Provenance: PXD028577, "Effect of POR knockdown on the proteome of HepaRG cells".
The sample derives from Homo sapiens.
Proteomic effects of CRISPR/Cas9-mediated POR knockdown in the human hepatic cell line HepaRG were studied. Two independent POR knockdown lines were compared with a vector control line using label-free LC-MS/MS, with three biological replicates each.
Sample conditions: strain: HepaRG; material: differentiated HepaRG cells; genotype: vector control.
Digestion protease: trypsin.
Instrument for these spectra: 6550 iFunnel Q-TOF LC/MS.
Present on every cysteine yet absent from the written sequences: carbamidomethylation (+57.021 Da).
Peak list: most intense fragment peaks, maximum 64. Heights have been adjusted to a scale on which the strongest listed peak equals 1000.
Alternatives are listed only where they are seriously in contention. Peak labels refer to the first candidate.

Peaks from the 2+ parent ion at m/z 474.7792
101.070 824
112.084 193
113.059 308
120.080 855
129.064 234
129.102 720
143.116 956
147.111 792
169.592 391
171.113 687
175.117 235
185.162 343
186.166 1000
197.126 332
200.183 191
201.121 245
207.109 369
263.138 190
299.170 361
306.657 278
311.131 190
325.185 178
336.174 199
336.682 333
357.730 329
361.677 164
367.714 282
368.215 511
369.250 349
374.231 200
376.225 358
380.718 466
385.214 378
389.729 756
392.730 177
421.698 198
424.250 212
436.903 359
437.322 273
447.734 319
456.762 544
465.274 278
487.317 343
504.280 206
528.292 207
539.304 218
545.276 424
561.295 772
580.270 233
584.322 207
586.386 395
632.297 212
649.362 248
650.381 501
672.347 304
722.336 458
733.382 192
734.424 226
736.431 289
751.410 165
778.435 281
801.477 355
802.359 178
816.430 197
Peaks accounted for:
- y1 +K, 147.111
- y3 +LN, 374.231
- y4 +I, 487.317
- y5 +Y, 650.381
- y6 +Q, 778.435
- y6++, 389.729
- b2 +GL, 171.113
- b3 +Q, 299.170
- y1-H2O, 129.102
- a2, 143.116
- int(YILN), 504.280
- Imm-Q, 101.070
First choice: GLQYILNK (prob. 0.90)
Modified residues: none
Chemical formula: C44H73N11O12
Error: -0.2 ppm
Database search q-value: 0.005
Source protein: Nicotinamide phosphoribosyltransferase (NAMPT, P43490)
Location: 61-68
Species: Homo sapiens
Observed mass: 947.544 Da
Termini: one end was not made by the enzyme
Order taken from the database: G1-L2, L6-N7